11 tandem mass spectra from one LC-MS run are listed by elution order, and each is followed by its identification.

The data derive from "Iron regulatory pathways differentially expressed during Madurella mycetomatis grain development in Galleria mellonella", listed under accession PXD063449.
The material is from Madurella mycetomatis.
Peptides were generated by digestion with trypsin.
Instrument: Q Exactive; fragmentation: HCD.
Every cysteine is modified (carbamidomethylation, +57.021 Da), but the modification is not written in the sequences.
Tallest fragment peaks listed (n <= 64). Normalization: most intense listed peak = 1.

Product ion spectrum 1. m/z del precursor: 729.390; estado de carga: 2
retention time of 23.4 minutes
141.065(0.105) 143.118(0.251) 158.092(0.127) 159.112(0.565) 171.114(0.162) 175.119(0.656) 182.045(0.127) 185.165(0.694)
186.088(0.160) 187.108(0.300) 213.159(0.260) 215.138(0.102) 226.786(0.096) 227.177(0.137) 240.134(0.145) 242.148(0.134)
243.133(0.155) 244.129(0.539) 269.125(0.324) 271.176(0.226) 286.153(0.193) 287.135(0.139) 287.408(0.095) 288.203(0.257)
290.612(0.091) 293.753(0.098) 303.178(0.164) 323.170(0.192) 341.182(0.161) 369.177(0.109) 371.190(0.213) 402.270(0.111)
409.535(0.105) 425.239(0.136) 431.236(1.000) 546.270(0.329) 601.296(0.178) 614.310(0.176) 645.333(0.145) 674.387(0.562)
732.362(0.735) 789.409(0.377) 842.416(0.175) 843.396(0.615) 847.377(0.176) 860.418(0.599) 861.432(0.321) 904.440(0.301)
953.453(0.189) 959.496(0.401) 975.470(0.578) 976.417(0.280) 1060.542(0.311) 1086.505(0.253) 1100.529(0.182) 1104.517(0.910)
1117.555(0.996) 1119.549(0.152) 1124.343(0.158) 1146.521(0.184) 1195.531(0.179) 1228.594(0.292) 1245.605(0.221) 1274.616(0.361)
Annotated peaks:
* 175.119 = y1 +R
* 303.178 = y2 +Q
* 431.236 = y3 +Q
* 546.270 = y4 +D
* 645.333 = y5 +V
* 732.362 = y6 +S
* 860.418 = y7 +Q
* 959.496 = y8 +V
* 1060.542 = y9 +T
* 1117.555 = y10 +G
* 1245.605 = y11 +Q
* 213.159 = b2 +VL
* 158.092 = y1-NH3
* 286.153 = y2-NH3
* 842.416 = y7-H2O
* 843.396 = y7-NH3
* 1100.529 = y10-NH3
* 1228.594 = y11-NH3
* 614.310 = y11-H2O++
* 185.165 = a2
* 159.112 = internal SV-CO
* 186.088 = internal QG
* 187.108 = internal SV
* 242.148 = internal LQ
* 269.125 = internal QGT-H2O
* 287.135 = internal QGT
Candidate sequences: {"VLQGTVQSVDQQR": "99%"}

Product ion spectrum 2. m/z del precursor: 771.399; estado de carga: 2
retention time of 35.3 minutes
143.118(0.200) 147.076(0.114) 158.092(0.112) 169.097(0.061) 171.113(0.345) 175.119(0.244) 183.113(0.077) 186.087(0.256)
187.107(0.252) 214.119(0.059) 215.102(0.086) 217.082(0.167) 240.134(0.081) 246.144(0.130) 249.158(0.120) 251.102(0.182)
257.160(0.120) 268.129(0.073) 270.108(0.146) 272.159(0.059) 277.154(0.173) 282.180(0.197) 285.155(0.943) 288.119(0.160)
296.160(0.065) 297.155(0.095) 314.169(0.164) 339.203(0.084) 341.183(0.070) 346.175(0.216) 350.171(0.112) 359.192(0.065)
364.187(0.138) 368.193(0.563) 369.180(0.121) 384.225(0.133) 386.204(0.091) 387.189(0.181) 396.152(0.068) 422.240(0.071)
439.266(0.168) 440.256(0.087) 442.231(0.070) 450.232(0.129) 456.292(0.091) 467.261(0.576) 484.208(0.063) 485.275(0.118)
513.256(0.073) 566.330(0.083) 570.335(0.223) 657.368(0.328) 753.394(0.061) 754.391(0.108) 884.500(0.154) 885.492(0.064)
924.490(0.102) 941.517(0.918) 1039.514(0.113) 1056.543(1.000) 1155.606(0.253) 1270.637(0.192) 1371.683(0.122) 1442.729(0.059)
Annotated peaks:
* 175.119 = y1 +R
* 456.292 = y4 +PAI
* 570.335 = y6 +GG
* 657.368 = y7 +S
* 884.500 = y9 +LN
* 941.517 = y10 +G
* 1056.543 = y11 +D
* 1155.606 = y12 +V
* 1270.637 = y13 +D
* 1371.683 = y14 +T
* 1442.729 = y15 +A
* 171.113 = b2 +VA
* 272.159 = b3 +T
* 387.189 = b4 +D
* 158.092 = y1-NH3
* 439.266 = y4-NH3
* 753.394 = y8-H2O
* 754.391 = y8-NH3
* 924.490 = y10-NH3
* 1039.514 = y11-NH3
* 369.180 = b4-H2O
* 143.118 = a2
* 359.192 = a4
* 169.097 = internal PA
* 187.107 = internal DV-CO
* 215.102 = internal DV
* 217.082 = internal TD
* 270.108 = internal ATD-H2O
* 282.180 = internal PAI
* 285.155 = internal GLN
* 288.119 = internal ATD
* 339.203 = internal GPAI
Candidate sequences: {"VATDVDGLNSGGPAIR": "99%"}

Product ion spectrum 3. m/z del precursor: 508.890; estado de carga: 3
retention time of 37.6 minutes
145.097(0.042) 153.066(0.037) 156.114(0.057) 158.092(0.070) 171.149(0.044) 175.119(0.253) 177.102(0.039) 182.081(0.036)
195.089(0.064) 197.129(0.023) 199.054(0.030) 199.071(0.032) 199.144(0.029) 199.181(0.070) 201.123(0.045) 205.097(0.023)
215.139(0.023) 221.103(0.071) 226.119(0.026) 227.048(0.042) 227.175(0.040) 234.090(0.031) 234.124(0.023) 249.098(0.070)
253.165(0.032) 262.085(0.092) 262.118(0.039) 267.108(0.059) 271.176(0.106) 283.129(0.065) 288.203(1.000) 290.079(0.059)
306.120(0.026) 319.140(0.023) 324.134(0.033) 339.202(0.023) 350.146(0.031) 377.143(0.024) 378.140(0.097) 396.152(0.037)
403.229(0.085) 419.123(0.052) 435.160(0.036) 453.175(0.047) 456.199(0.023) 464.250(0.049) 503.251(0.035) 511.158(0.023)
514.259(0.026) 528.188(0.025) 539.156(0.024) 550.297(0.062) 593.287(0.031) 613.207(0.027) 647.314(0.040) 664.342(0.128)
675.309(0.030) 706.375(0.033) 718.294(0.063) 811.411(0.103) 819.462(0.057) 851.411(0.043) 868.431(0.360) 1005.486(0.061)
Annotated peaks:
* 175.119 = y1 +R
* 288.203 = y2 +L
* 403.229 = y3 +D
* 550.297 = y4 +F
* 664.342 = y5 +N
* 811.411 = y6 +F
* 868.431 = y7 +G
* 1005.486 = y8 +H
* 503.251 = y8++
* 262.085 = b2 +TC
* 158.092 = y1-NH3
* 271.176 = y2-NH3
* 647.314 = y5-NH3
* 851.411 = y7-NH3
* 234.090 = a2
* 177.102 = internal GF-CO
* 195.089 = internal HG
* 205.097 = internal GF
* 234.124 = internal FN-CO
* 249.098 = internal EH-H2O
* 262.118 = internal FN
* 267.108 = internal EH
* 290.079 = internal CE
* 319.140 = internal GFN
* 377.143 = internal NFD
* 378.140 = internal EEH-H2O
* 396.152 = internal EEH
* 419.123 = internal CEE
* 453.175 = internal EEHG
* 456.199 = internal HGFN
Candidate sequences: {"TCEEHGFNFDLR": "99%"}

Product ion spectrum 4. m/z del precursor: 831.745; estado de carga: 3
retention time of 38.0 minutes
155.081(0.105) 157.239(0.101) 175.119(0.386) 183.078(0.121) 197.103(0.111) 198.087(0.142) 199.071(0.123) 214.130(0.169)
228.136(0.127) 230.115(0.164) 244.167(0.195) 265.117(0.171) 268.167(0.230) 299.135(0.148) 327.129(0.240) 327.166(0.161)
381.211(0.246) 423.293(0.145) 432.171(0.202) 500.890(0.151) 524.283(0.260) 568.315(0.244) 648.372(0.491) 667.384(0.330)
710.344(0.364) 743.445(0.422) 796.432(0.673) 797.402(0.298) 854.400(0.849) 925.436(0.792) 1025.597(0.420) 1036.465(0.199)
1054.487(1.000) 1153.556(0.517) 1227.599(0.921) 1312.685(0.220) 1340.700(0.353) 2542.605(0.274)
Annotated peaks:
* 175.119 = y1 +R
* 524.283 = y4 +VYS
* 327.166 = y5++ +E
* 710.344 = y6 +G
* 854.400 = y8 +GS
* 925.436 = y9 +A
* 1054.487 = y10 +E
* 1153.556 = y11 +V
* 214.130 = b2 +GR
* 568.315 = b6
* 667.384 = b7 +V
* 796.432 = b8 +E
* 1227.599 = b12
* 1036.465 = y10-H2O
* 197.103 = b2-NH3
* 155.081 = internal PG
* 230.115 = internal TQ
* 432.171 = internal TQSD
Candidate sequences: {"GRPGTVVETQSDLVEAGSGEVYSR": "99%"}

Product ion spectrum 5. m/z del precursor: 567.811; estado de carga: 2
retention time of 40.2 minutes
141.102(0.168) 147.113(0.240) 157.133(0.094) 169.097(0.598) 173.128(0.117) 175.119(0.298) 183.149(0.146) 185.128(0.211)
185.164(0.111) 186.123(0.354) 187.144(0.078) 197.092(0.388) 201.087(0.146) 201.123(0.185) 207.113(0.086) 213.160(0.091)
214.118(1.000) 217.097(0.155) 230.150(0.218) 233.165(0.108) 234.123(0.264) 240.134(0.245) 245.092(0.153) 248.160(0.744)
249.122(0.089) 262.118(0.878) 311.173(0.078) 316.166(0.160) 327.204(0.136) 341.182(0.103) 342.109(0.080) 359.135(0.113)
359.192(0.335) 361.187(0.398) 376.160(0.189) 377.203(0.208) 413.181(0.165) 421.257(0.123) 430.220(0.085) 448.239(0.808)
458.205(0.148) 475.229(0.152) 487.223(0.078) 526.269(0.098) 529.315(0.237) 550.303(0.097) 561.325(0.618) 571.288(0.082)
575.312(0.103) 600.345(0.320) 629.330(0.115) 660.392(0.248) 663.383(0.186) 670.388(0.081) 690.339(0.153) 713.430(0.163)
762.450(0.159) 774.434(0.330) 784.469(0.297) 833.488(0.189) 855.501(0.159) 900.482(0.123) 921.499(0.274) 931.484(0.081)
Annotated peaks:
* 147.113 = y1 +K
* 248.160 = y2 +T
* 377.203 = y3 +E
* 448.239 = y4 +A
* 561.325 = y5 +I
* 660.392 = y6 +V
* 774.434 = y7 +N
* 921.499 = y8 +F
* 214.118 = b2 +VN
* 361.187 = b3 +F
* 475.229 = b4 +N
* 230.150 = y2-H2O
* 359.192 = y3-H2O
* 197.092 = b2-NH3
* 458.205 = b4-NH3
* 186.123 = a2
* 157.133 = internal IA-CO
* 185.128 = internal IA
* 185.164 = internal VI-CO
* 201.087 = internal AE
* 213.160 = internal VI
* 234.123 = internal NF-CO
* 262.118 = internal NF
* 327.204 = internal NVI
* 376.160 = internal NFN
Candidate sequences: {"VNFNVIAETK": "99%"}

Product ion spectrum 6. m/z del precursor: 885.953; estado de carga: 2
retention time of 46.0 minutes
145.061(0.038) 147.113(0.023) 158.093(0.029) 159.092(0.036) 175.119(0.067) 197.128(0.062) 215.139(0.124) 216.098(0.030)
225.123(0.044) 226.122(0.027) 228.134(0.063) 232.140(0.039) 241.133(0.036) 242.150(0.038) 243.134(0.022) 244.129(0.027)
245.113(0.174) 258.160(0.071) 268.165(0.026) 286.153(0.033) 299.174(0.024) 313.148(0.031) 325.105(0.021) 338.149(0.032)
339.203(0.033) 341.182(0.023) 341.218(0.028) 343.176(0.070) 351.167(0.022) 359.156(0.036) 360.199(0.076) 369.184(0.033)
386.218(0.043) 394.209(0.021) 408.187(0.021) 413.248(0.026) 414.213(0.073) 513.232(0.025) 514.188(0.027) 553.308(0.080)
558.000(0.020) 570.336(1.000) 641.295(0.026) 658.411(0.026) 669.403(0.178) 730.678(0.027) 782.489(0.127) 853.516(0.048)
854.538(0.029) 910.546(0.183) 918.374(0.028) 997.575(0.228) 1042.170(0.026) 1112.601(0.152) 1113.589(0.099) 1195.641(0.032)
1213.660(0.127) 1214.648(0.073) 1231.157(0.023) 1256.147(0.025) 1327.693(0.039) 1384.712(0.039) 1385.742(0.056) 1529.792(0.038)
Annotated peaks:
* 175.119 = y1 +R
* 232.140 = y2 +G
* 360.199 = y4 +GA
* 570.336 = y6 +PL
* 669.403 = y7 +V
* 782.489 = y8 +L
* 853.516 = y9 +A
* 910.546 = y10 +G
* 997.575 = y11 +S
* 1112.601 = y12 +D
* 1213.660 = y13 +T
* 1327.693 = y14 +N
* 1384.712 = y15 +G
* 243.134 = b2 +EI
* 918.374 = b10
* 158.093 = y1-NH3
* 286.153 = y3-NH3
* 343.176 = y4-NH3
* 553.308 = y6-NH3
* 1195.641 = y13-H2O
* 225.123 = b2-H2O
* 641.295 = b7-H2O
* 215.139 = a2
* 145.061 = internal GS
* 197.128 = internal VP
* 216.098 = internal NT
* 242.150 = internal GAL
* 268.165 = internal PLG
* 299.174 = internal LGAG
* 339.203 = internal PLGA
* 341.218 = internal GALV
Candidate sequences: {"EIGSGNTDSGALVPLGAGR": "99%"}

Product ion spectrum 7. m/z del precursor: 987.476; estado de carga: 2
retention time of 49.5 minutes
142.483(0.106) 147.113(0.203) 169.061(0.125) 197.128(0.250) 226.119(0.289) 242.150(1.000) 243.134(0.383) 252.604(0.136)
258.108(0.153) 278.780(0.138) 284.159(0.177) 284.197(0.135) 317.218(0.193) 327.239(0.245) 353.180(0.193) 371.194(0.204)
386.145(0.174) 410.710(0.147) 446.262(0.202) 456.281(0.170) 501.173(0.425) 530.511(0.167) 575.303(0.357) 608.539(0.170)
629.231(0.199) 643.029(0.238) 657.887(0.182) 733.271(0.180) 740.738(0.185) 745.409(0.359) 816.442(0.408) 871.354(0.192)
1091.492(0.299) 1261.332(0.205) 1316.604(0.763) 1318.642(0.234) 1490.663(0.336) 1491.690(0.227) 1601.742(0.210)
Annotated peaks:
* 147.113 = y1 +K
* 317.218 = y3 +AV
* 446.262 = y4 +E
* 575.303 = y5 +E
* 745.409 = y7 +GL
* 816.442 = y8 +A
* 1091.492 = y10 +CD
* 1316.604 = y12 +PQ
* 1490.663 = y14 +SS
* 242.150 = b3 +AGL
* 226.119 = internal PQ
* 243.134 = internal LE
* 284.197 = internal GLL
* 371.194 = internal AGLE
* 501.173 = internal PQCD
* 629.231 = internal PQCDAG
Candidate sequences: {"AGLLESSPQCDAGLEEAVK": "98%"}

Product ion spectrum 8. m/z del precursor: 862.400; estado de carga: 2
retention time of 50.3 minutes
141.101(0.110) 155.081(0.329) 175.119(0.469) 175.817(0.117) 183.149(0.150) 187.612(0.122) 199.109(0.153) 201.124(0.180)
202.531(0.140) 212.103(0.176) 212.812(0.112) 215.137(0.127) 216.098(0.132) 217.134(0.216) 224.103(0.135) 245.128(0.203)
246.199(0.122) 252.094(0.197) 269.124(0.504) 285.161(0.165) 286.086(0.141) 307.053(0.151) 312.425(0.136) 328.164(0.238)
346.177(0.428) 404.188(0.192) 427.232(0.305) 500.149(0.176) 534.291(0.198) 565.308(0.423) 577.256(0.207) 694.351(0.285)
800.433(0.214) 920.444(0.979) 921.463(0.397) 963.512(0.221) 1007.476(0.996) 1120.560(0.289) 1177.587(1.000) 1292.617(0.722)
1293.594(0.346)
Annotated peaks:
* 175.119 = y1 +R
* 565.308 = y4 +LYN
* 694.351 = y5 +E
* 920.444 = y7 +PE
* 1007.476 = y8 +S
* 1120.560 = y9 +L
* 1177.587 = y10 +G
* 1292.617 = y11 +D
* 155.081 = b2 +GP
* 269.124 = b3 +N
* 252.094 = b3-NH3
* 201.124 = internal LS
* 212.103 = internal PN
Candidate sequences: {"GPNYDGLSPEELYNR": "99%"}

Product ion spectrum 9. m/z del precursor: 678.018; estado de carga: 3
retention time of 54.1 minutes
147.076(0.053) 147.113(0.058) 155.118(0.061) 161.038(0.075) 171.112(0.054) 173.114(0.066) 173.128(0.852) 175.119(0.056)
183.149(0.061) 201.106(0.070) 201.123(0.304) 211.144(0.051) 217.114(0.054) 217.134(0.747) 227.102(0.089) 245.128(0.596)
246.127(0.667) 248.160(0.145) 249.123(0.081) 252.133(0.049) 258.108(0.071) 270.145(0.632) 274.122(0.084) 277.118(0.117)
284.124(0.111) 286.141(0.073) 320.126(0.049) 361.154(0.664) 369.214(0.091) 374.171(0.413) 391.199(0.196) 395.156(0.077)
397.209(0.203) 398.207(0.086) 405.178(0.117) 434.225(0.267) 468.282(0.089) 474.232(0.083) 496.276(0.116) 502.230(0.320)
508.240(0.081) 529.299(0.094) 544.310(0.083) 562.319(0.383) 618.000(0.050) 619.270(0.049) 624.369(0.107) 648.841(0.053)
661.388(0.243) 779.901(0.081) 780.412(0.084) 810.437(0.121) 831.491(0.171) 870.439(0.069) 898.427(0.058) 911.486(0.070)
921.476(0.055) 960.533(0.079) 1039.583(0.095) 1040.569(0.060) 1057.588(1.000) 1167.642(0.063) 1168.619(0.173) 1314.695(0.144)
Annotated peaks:
* 147.113 = y1 +K
* 248.160 = y2 +T
* 434.225 = y4 +GE
* 562.319 = y5 +K
* 661.388 = y6 +V
* 831.491 = y8 +GL
* 960.533 = y9 +E
* 1057.588 = y10 +P
* 529.299 = y10++
* 1314.695 = y12 +EQ
* 779.901 = y14++ +PF
* 201.123 = b2 +SL
* 361.154 = b3 +C
* 474.232 = b4 +I
* 544.310 = y5-H2O
* 1039.583 = y10-H2O
* 1040.569 = y10-NH3
* 1167.642 = y11-H2O
* 1168.619 = y11-NH3
* 648.841 = y12-H2O++
* 173.128 = a2
* 171.112 = internal GL
* 183.149 = internal IP-CO
* 211.144 = internal IP
* 217.134 = internal PF-CO
* 227.102 = internal PE
* 245.128 = internal PF
* 246.127 = internal LC-CO
* 249.123 = internal FE-CO
* 258.108 = internal EQ
* 274.122 = internal LC
* 277.118 = internal FE
* 284.124 = internal PEG
* 374.171 = internal PFE
* 397.209 = internal PEGL
* 405.178 = internal FEQ
* 496.276 = internal PEGLV
* 502.230 = internal PFEQ
* 624.369 = internal PEGLVK
Candidate sequences: {"SLCIPFEQPEGLVKGETK": "99%"}

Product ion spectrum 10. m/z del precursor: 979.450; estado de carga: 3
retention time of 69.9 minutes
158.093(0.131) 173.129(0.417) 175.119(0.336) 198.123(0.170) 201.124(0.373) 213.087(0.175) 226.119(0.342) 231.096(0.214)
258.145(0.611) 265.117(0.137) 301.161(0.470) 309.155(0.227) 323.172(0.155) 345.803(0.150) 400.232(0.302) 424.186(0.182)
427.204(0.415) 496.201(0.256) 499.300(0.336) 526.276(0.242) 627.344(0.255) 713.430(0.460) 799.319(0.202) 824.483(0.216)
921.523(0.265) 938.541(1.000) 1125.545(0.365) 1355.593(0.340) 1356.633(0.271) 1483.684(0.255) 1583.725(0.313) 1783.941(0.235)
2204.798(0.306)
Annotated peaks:
* 175.119 = y1 +R
* 427.204 = y3 +HD
* 526.276 = y4 +V
* 1125.545 = y9
* 1355.593 = y11 +DD
* 1483.684 = y12 +Q
* 201.124 = b2 +SL
* 258.145 = b3 +G
* 158.093 = y1-NH3
* 173.129 = a2
Candidate sequences: {"SLGLTEISSGDYMVQDDNGEWLVHDR": "90%"}

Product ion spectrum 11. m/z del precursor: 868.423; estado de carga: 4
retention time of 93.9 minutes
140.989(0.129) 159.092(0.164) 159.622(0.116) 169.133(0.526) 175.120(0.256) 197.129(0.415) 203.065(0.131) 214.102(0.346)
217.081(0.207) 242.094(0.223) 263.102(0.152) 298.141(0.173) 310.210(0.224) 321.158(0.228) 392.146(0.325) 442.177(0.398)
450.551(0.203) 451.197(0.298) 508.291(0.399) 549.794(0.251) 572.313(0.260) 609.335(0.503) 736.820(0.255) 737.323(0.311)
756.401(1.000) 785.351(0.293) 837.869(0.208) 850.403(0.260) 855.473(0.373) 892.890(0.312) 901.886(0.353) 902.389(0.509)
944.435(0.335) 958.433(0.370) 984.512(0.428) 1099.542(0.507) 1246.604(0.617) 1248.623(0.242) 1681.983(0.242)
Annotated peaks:
* 175.120 = y1 +R
* 508.291 = y4 +GLY
* 609.335 = y5 +T
* 756.401 = y6 +F
* 855.473 = y7 +V
* 984.512 = y8 +E
* 1099.542 = y9 +D
* 1246.604 = y10 +F
* 217.081 = b2 +SE
* 451.197 = b4 +PH
* 736.820 = b14++
* 901.886 = b17++ +WSG
* 958.433 = b18++ +L
* 321.158 = y2-NH3
* 892.890 = b17-H2O++
* 169.133 = internal PV-CO
* 197.129 = internal PV
* 203.065 = internal SD
* 263.102 = internal FD
* 310.210 = internal LPV
* 392.146 = internal FDE
* 159.092 = W immonium
* 737.323 = b14++ isotope
* 902.389 = b17++ isotope
Candidate sequences: {"SEPHPSVHVGNESDWSGLPVIFDEVFTGLYR": "90%"}